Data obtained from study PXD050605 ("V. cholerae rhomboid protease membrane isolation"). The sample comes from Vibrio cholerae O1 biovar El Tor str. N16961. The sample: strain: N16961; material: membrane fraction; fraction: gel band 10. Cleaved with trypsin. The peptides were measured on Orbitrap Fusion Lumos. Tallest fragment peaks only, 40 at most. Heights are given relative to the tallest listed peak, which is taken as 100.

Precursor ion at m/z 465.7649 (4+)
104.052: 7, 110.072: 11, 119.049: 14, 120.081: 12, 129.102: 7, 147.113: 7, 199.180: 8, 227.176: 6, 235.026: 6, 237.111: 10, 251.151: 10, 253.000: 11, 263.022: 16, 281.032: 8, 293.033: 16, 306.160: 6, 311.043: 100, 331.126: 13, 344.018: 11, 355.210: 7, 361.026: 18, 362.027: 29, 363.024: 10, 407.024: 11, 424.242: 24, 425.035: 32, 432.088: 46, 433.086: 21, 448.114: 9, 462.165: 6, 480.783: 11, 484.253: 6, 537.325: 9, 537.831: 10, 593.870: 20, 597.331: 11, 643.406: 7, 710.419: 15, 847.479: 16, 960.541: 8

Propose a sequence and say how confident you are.
IDSAGMVLLIHLIEHAK
Reliability: 0.99

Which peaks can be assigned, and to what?
y7++	424.242
y10++	593.870
y7	847.479
y6	710.419
DSAG internal	331.126
y5	597.331
imm(H)	110.072
y8++	480.783
y9++ iso1	537.831
y9++	537.325
y1-H2O	129.102
imm(M)	104.052
y3	355.210
y1	147.113
y11++	643.406
y4	484.253

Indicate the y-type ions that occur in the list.
y1, y3, y4, y5, y6, y7, y8, y9, y10 and y11.

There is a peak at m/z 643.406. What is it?
You are looking at y11++ at m/z 643.406, which corresponds to the last 11 residues (VLLIHLIEHAK), charge 2+.